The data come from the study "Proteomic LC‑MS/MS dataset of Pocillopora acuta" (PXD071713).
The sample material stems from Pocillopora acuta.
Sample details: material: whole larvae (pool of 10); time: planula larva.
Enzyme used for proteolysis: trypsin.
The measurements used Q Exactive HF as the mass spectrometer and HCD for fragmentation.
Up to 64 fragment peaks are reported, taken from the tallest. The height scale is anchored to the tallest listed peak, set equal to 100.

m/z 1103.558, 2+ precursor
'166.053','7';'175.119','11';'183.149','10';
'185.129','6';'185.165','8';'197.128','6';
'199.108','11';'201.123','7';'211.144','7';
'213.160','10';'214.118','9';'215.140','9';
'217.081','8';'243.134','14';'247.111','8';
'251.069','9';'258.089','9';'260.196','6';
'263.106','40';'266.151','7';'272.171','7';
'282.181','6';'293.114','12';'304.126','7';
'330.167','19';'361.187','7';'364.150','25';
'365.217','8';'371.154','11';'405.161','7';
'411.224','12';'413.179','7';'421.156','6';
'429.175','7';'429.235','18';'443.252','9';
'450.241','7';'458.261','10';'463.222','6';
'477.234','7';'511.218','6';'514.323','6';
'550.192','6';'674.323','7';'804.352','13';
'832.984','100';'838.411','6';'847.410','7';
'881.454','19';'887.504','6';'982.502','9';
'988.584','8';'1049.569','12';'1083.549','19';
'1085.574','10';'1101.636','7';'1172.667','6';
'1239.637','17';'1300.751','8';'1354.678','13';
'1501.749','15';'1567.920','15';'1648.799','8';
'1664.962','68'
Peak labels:
  175.119 y1 +R
  881.454 y7
  982.502 y8 +T
  1083.549 y9 +T
  1239.637 y11 +GV
  1354.678 y12 +D
  1501.749 y13 +F
  1648.799 y14 +F
  243.134 b2 +EL
  215.140 a2
Ranked matches:
  ELITTFFDGVTTPYEGFLR (99%)
Elemental formula: C104H152N22O31
Cleavages seen: 9 of 18